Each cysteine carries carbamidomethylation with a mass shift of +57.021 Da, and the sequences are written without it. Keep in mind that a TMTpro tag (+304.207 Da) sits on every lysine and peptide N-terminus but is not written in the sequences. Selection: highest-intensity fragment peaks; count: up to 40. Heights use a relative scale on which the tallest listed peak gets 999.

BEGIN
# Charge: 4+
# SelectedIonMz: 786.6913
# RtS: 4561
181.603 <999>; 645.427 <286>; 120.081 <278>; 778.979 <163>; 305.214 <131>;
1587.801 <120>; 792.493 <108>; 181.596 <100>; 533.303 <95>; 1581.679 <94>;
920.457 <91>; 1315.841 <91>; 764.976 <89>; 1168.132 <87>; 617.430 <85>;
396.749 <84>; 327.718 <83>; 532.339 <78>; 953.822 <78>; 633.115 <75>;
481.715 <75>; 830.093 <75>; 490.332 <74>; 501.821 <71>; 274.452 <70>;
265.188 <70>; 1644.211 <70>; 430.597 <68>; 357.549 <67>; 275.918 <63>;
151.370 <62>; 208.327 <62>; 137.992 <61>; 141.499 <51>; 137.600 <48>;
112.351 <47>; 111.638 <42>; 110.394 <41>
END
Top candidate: LNLFFQGKPPLMTQQQMSALSR
Estimated confidence: strong, 90%
Elemental formula: C129[13C]14H233N33[15N]4O37S2; Bonds covered: 6 of 21; Protein: Citron Rho-interacting kinase (Cit, P49025); Species: Mus musculus; Neutral mass: 3142.736 Da; Order not shown by the fragments: L1-N2, F5-K8, P9-Q14, Q15-M17, S18-R22
Labelled peaks:
mz,ion
533.30,y(5)
920.46,y(8) +QQM
1587.80,y(14)
532.34,b(2) +LN
645.43,b(3) +L
792.49,b(4) +F
778.98,b(8)++
1168.13,y(18)-NH3++
617.43,a(3)
120.08,immonium F
305.21,tag ion

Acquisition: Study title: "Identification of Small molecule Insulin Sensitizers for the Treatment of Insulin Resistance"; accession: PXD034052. Organism(s): Mus musculus. Recorded for this sample: multiplex: pooled TMTpro-16plex channels of mixed experimental conditions. enzyme=trypsin. Instrument: Orbitrap Eclipse, HCD.